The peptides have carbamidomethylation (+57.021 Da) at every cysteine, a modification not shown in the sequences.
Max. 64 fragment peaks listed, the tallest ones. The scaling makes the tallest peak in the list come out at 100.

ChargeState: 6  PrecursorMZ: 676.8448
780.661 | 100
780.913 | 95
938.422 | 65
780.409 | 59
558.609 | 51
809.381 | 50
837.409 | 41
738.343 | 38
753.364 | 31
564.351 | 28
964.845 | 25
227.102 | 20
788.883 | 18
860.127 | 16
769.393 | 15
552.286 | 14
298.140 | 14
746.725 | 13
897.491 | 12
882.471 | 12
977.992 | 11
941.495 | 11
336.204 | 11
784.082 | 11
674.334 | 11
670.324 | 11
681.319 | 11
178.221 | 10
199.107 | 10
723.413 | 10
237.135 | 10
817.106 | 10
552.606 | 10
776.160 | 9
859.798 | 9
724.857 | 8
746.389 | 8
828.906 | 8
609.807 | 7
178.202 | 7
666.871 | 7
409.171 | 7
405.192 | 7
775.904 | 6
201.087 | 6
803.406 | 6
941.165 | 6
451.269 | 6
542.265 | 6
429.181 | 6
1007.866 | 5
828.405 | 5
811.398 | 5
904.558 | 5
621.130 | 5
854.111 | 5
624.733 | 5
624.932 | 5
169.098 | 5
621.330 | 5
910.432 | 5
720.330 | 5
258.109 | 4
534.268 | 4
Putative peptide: VHVSEEGAEPEAMLQVLGPKPALPAGTEDTAKEDAANRK
Conf.: 99%
Molecular formula: C173H283N49O61S | Theoretical neutral mass: 4055.0270 Da | Precursor error: -0.5 ppm | Bonds covered: 23 of 38 | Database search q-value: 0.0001
Annotated peaks:
y7: 803.406
y11^2: 609.807
y12^2: 674.334
y13^2: 724.857
y14^2: 753.364
y15^2: 788.883
y16^2: 837.409
y16^3: 558.609
y19^2: 977.992
y22^3: 746.389
y23^3: 784.082
y24^3: 817.106
y25^3: 859.798
y26^3: 897.491
y27^3: 941.165
y28^3: 964.845
y29^3: 1007.866
b2: 237.135
b3: 336.204
b5: 552.286
b6: 681.319
b7: 738.343
b8: 809.381
b8^2: 405.192
b9: 938.422
y16-H2O^2: 828.405
y16-NH3^2: 828.906
b5-H2O: 534.268
b7-H2O: 720.330
a9: 910.432
internal PA: 169.098
internal EP-CO: 199.107
internal AE: 201.087
internal EP: 227.102
internal EGA: 258.109
internal AEP: 298.140
internal PEAM: 429.181
internal PEAML: 542.265
internal PEAMLQ: 670.324
y22^3 isotope: 746.725
y25^3 isotope: 860.127
y27^3 isotope: 941.495

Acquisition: The sample comes from Macaca mulatta. High Select depletion of abundant plasma proteins, detergent-cocktail extraction, precipitation and on-pellet trypsin digestion (SEPOD); nano-LC on 65 cm CSH C18 column, 180 min gradient, Orbitrap Fusion Lumos DDA, 240k MS1, HCD MS2 in Orbitrap. The sample: material: depleted plasma; health: cortical injury of primary motor cortex; time: 14 days after injury (before second infusion). Cleaved with trypsin. Which instrument and fragmentation? Orbitrap Fusion Lumos and HCD.